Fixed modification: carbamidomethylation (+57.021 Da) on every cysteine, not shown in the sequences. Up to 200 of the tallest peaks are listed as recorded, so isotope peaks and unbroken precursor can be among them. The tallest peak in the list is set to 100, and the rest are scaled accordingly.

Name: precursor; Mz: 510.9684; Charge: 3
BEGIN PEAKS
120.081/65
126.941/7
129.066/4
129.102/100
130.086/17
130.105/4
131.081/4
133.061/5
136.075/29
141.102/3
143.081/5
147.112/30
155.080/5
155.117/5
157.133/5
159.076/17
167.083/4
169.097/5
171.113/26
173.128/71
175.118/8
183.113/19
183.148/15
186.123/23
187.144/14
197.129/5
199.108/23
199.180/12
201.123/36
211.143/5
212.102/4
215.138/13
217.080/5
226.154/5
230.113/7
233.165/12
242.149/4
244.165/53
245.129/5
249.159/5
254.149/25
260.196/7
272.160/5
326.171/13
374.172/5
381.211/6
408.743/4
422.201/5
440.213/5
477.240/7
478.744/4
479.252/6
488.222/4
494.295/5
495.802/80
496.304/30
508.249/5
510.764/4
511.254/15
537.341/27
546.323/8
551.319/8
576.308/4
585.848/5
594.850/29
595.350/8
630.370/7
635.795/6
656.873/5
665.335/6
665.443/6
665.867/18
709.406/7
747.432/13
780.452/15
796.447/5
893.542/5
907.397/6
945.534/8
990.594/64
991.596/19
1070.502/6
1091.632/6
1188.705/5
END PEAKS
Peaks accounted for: y(1)-H2O (129.102), y(1)-NH3 (130.086), y(1)-H2O iso1 (130.105), SA-CO internal (131.081), AP-CO internal (141.102), AA internal (143.081), y(1) (147.112), SA internal (159.076), AP internal (169.097), PT-CO internal (171.113), a(2) (173.128), b(2)-H2O (183.113), PL-CO internal (183.148), PV internal (197.129), PT internal (199.108), b(2) (201.123), PL internal (211.143), SAA-H2O internal (212.102), y(2)-H2O (226.154), SAA internal (230.113), y(2) (244.165), b(3)-H2O (254.149), b(3) (272.160), PLD internal (326.171), y(9)++ (495.802), y(9)++ iso1 (496.304), y(5) (537.341), y(10)++ (546.323), PLDKP internal (551.319), y(11)-H2O++ (585.848), y(11)++ (594.850), y(11)++ iso1 (595.350), y(12)++ (630.370), y(6) (665.443), y(14)++ (709.406), y(7) (780.452), y(8) (893.542), y(9) (990.594), y(9) iso1 (991.596), y(10) (1091.632), y(11) (1188.705)
Ranked matches:
1) LSAAPTPLDKPPVPK [confident]
Modified residues: none
Elemental formula: C71H119N17O20
Calculated monoisotopic mass: 1529.8817 Da
Error: +1.1 ppm
Cleavages seen: 12 of 14
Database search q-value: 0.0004
Neutral mass: 1529.883 Da

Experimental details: Proteins were cut into peptides with trypsin. Fragmentation mode: HCD.